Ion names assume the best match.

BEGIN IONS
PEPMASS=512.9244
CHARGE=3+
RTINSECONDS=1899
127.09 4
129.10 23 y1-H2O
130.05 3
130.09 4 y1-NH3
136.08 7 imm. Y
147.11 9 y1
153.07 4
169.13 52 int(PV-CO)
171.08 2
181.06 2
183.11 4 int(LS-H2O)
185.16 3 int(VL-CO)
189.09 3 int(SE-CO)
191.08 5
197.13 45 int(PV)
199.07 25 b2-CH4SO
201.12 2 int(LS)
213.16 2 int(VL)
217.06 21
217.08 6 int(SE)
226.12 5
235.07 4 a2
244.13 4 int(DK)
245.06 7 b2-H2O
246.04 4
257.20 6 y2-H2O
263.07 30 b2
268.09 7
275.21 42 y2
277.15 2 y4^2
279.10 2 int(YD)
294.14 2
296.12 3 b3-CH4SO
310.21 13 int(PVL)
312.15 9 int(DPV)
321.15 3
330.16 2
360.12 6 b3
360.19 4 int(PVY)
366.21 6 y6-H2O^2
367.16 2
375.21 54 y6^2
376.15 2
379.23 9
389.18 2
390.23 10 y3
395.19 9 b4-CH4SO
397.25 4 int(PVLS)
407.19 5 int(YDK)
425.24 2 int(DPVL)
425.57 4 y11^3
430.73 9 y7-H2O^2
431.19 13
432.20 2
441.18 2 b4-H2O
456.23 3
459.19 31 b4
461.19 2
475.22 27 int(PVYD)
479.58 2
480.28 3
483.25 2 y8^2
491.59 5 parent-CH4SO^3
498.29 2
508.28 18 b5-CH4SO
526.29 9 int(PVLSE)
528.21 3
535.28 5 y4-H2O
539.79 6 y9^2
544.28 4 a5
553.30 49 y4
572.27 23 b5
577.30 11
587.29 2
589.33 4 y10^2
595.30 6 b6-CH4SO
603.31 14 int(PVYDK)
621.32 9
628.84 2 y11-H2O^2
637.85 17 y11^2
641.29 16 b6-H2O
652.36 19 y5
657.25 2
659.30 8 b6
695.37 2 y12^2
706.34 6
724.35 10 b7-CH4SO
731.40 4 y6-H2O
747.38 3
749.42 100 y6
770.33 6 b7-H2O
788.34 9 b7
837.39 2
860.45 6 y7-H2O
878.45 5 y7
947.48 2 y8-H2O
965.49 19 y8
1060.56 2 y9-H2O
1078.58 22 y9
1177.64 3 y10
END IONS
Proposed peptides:
#1 M(ox)DPVLSEPVYDKK | 99%
Monoisotopic mass: 1535.7541 Da
Error: -1.8 ppm
Backbone bonds with an ion: 12 of 12
Neutral mass: 1535.751 Da
Residues the ladder does not order: none

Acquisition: Organism of origin: Homo sapiens. The proteins underwent trypsin digestion. The method of fragmentation was HCD.